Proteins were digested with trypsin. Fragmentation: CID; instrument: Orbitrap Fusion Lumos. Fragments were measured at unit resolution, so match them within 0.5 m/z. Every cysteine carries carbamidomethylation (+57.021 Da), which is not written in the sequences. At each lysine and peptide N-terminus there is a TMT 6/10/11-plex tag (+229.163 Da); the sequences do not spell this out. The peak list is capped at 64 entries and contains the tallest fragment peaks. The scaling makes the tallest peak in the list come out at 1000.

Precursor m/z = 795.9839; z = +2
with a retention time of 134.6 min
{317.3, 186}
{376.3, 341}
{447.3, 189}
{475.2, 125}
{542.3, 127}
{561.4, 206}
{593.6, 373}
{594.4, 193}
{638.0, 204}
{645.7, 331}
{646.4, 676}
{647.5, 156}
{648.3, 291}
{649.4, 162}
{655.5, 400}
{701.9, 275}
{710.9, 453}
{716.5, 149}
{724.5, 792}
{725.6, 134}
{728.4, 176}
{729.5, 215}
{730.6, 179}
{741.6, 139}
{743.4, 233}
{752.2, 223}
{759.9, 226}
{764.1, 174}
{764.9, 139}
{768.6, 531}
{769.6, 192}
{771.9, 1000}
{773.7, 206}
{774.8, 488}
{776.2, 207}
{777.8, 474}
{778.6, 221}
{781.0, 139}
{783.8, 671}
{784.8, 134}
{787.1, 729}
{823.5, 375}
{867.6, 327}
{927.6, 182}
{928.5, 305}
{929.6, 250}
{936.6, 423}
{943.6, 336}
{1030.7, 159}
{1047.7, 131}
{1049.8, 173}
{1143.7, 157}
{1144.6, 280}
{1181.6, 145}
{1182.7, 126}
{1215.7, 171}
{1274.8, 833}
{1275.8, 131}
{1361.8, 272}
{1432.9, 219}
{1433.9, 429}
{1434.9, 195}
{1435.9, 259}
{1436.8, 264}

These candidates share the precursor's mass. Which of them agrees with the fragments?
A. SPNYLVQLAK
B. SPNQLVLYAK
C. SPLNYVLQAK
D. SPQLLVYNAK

D: SPQLLVYNAK. Counting the matched b and y ions gives 8 for A, 8 for B, 8 for C and 17 for D.

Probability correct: 99%
Labelled peaks: 317.3 is b1 | 376.3 is y1 | 447.3 is y2 | 542.3 is b3 | 561.4 is y3 | 638.0 is y9++ | 655.5 is b4 | 724.5 is y4 | 725.6 is y4 13C | 768.6 is b5 | 769.6 is b5 13C | 787.1 is precursor-H2O++ | 823.5 is y5 | 867.6 is b6 | 936.6 is y6 | 1030.7 is b7 | 1049.8 is y7 | 1144.6 is b8 | 1215.7 is b9 | 1274.8 is y9 | 1275.8 is y9 13C